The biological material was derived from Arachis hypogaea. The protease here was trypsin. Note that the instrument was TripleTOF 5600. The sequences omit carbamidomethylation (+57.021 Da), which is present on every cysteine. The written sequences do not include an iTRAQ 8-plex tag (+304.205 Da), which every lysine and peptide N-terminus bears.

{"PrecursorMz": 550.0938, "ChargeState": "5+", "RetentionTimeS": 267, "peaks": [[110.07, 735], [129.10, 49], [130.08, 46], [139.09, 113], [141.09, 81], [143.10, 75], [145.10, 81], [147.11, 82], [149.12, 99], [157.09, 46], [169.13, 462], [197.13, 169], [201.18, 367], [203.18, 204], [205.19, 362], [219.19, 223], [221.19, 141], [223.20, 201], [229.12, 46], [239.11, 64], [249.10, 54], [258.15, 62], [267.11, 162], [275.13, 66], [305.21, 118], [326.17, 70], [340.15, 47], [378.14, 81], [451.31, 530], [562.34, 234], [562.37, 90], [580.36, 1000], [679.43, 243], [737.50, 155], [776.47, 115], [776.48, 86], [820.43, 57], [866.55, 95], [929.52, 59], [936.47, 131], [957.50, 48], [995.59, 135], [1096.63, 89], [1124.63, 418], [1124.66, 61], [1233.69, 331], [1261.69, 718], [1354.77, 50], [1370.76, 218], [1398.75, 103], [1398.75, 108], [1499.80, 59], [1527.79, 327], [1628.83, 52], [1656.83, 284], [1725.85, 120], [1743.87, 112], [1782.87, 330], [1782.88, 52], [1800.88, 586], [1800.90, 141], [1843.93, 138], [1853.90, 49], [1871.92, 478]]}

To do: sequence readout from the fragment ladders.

At charge 5+, a precursor m/z of 550.0938 gives a neutral mass of 2745.433 Da.

From the C-terminus, the y series, with water plus one proton (19.018) as its origin:
y1 451.31: +432.29 = K(+304.21)
y2 580.36: +129.05 = E
y3 679.43: +99.07 = V
y4 776.48: +97.05 = P
Mass difference, last y ion to MH+: 1969.96 = an open gap

b fragments, read from the N-terminus, starting with one proton (1.007):
b1 737.50: +736.49 = K(+304.21) with the terminal +304.21
b2 866.55: +129.05 = E
b3 995.59: +129.04 = E
b4 1124.63: +129.04 = E
b5 1261.69: +137.06 = H
b6 1398.75: +137.06 = H
b7 1527.79: +129.04 = E
b8 1656.83: +129.04 = E
b9 1743.87: +87.04 = S
b10 1800.90: +57.03 = G
b11 1871.92: +71.02 = A

Given the precursor mass, the b ion at 1871.92 and the y ion at 776.48 break bonds that are 99.05 apart: V

The match is KEEEHHEESGAVPVEK (calculated mass 2745.470 Da).

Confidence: very high
Assignments:
imm(H)	110.07
int. VP-CO	169.13
int. VP	197.13
int. EH-CO	239.11
int. EH-H2O	249.10
int. EH	267.11
int. HH	275.13
cleaved tag	305.21
int. PVE	326.17
y1	451.31
y2-H2O	562.34
y2	580.36
y3	679.43
b1	737.50
y4	776.48
b2	866.55
b11++	936.47
b3	995.59
b4	1124.63
a5	1233.69
b5	1261.69
a6	1370.76
b6	1398.75
a7	1499.80
b7	1527.79
b8	1656.83
b9-H2O	1725.85
b9	1743.87
b10-H2O	1782.88
b10	1800.90
a11	1843.93
b11-H2O	1853.90
b11	1871.92